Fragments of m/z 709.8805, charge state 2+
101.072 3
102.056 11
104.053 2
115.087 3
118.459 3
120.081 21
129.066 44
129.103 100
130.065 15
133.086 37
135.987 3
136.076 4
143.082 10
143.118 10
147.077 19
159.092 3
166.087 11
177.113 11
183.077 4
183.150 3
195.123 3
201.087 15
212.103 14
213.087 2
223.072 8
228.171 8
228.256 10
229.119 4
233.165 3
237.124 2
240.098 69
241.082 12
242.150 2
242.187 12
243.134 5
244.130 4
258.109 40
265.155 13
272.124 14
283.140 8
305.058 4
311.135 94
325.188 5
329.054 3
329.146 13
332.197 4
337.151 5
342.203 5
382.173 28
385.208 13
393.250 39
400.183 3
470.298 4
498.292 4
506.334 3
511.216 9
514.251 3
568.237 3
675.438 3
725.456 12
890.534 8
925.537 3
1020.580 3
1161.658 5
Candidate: EQAAEGVDLIKVF
Certainty: 99%
Calculated mass: 1417.7453 Da
Mass error: +0.8 ppm
Explained intensity: 57%
Bonds covered: 8 of 12
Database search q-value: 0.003
From protein: Small ribosomal subunit protein mS22 (Mrps22, Q9CXW2)
Species: Mus musculus
Observed mass: 1417.746 Da
Peptide ends: one end was not made by the enzyme
Order not shown by the fragments: E1-Q2, G6-L9
Assignments:
Imm-Q: 101.072
a1: 102.056
int(AA-CO): 115.087
Imm-F: 120.081
int(AA): 143.082
y1: 166.087
int(AE-H2O): 183.077
int(AE): 201.087
int(KV): 228.171
int(DL): 229.119
b2-H2O: 240.098
b2-NH3: 241.082
int(IK): 242.187
b2: 258.109
y2: 265.155
int(AAE): 272.124
b3-H2O: 311.135
b3: 329.146
int(DLI): 342.203
b4-H2O: 382.173
int(GVDL): 385.208
y3: 393.250
b4: 400.183
int(DLIK): 470.298
y4: 506.334
b5-H2O: 511.216
b6-H2O: 568.237
y8: 890.534
y11: 1161.658

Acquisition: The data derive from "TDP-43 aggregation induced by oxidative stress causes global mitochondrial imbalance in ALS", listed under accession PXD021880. Origin (species): Mus musculus. The digest was prepared with trypsin. Instrument = Q Exactive HF. Charge deconvolution was applied to those fragments whose charge was readable.